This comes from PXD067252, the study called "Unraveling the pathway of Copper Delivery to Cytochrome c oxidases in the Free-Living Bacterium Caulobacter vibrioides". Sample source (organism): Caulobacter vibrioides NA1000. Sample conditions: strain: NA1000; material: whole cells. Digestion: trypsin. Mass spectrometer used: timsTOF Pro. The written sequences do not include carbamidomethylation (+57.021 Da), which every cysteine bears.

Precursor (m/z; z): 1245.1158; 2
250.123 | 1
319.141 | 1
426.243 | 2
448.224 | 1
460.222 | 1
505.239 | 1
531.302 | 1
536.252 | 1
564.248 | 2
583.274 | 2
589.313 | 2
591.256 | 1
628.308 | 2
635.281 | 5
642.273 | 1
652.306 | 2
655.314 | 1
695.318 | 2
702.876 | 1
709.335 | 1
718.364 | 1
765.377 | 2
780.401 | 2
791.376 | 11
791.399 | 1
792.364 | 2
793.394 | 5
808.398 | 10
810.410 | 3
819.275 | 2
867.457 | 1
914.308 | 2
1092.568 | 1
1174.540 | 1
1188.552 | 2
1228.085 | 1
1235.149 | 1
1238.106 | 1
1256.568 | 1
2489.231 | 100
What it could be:
  IGGYNFGVPTYNNSVIGFYGPPR 0.90
Modifications: none
Elemental formula: C117H165N29O32
Monoisotopic mass: 2488.2175 Da
Precursor mass error: -0.2 ppm
Matched intensity: 24%
Backbone bonds with an ion: 9 of 22
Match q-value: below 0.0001
Species: Caulobacter vibrioides
Observed mass: 2488.217 Da
Peak identities: int(NFG) at 319.141 | y4 at 426.243 | b5 at 505.239 | y5 at 589.313 | b6-NH3 at 635.281 | b6 at 652.306 | b7 at 709.335 | a8 at 780.401 | b8-NH3 at 791.376 | y7 at 793.394 | b8 at 808.398 | y10 at 1092.568 | y22++ at 1188.552